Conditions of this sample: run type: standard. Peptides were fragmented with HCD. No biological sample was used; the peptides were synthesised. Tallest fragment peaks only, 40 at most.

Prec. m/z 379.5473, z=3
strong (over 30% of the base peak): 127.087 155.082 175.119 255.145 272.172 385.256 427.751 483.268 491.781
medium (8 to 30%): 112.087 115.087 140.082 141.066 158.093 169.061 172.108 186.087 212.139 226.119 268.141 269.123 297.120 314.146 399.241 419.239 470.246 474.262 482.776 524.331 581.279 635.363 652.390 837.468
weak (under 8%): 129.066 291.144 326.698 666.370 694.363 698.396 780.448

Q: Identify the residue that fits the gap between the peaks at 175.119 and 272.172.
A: The observed gap, 97.053, agrees with the residue mass of proline (P), 97.053.

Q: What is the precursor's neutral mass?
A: 1135.620 Da, calculated as (m/z − 1.00728) × 3.

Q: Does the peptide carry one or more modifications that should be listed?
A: No, none to report.

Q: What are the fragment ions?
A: 175.119 y1 +R; 272.172 y2 +P; 385.256 y3 +L; 399.241 y7(2+); 427.751 y8(2+) +G; 491.781 y9(2+) +Q; 155.082 b2 +GP; 158.093 y1-17; 524.331 y4-17; 652.390 y5-17; 326.698 y5-17(2+); 780.448 y7-17; 837.468 y8-17; 419.239 y8-17(2+); 483.268 y9-17(2+); 127.087 a2; 255.145 a3; 129.066 int(GA); 186.087 int(QG); 226.119 int(PQ); 314.146 int(QGGA); 112.087 R-17 immonium

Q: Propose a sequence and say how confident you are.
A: GPQGGAQRLPR - near certain